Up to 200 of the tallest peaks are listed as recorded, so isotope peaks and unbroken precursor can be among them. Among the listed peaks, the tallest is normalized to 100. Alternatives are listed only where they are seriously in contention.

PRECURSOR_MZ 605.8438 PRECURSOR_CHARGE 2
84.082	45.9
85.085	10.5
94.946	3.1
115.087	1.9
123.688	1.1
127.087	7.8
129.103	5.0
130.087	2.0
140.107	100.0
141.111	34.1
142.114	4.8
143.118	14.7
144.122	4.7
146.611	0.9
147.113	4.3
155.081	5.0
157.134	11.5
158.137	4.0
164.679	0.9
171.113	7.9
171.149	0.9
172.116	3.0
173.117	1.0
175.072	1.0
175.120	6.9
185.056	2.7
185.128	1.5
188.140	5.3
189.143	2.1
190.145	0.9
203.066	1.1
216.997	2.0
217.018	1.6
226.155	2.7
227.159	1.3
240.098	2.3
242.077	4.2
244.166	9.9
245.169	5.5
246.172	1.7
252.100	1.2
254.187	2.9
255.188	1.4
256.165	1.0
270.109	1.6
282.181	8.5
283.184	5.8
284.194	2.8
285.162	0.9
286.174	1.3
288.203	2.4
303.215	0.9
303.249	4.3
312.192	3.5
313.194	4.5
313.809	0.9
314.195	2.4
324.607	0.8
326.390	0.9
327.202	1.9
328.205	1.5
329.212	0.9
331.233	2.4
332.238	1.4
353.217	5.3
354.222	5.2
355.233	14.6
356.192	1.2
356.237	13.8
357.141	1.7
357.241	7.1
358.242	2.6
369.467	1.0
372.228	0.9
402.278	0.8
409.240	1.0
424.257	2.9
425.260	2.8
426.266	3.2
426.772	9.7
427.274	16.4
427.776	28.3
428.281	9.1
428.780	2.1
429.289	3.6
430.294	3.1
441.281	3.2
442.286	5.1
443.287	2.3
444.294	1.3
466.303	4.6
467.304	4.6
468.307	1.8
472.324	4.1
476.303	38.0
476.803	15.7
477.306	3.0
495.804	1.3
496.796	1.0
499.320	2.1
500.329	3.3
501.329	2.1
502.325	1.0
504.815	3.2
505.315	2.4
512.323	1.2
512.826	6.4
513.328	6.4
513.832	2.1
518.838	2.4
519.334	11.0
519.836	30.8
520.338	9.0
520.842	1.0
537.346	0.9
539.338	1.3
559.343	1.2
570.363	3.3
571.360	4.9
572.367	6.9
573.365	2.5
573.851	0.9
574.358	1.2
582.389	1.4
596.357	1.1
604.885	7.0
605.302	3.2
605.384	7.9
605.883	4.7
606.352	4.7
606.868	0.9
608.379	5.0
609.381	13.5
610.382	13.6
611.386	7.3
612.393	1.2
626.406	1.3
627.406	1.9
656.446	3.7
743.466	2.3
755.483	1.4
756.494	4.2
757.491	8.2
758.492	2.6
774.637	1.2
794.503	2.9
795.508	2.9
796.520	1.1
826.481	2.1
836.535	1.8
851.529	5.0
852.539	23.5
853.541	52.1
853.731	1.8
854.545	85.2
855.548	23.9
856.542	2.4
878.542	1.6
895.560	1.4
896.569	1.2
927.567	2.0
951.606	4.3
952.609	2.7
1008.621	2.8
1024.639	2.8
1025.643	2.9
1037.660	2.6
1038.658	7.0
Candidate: DSGPPTK[Propionyl]K[Propionyl]IR
P(correct): 90%
Modifications: propionylation on K7 and propionylation on K8
Chemical formula: C53H91N15O17
Bonds covered: 8 of 9
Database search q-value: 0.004
Organism: Homo sapiens
Observed mass: 1209.673 Da
Order taken from the database: D1-S2
Fragment assignments:
| m/z | ion |
|---|---|
| 175.072 | a2+ |
| 175.120 | y1+ |
| 185.056 | b2-H2O+ |
| 203.066 | b2+ |
| 242.077 | b3-H2O+ |
| 288.203 | y2+ |
| 357.141 | b4+ |
| 427.776 | y6++ |
| 428.281 | y6++ 13C |
| 428.780 | y6++ 13C2 |
| 472.324 | y3+ |
| 476.303 | y7++ |
| 476.803 | y7++ 13C |
| 477.306 | y7++ 13C2 |
| 495.804 | y8-H2O++ |
| 504.815 | y8++ |
| 505.315 | y8++ 13C |
| 656.446 | y4+ |
| 757.491 | y5+ |
| 758.492 | y5+ 13C |
| 836.535 | y6-H2O+ |
| 854.545 | y6+ |
| 855.548 | y6+ 13C |
| 951.606 | y7+ |
| 952.609 | y7+ 13C |
| 1008.621 | y8+ |

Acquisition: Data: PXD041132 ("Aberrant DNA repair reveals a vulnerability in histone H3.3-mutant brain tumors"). organism=Homo sapiens. Sample conditions: strain: U2OS; material: cells (histone gel bands from total extract). Peptides were generated by digestion with trypsin. Instrument = Q Exactive HF; fragmentation = HCD.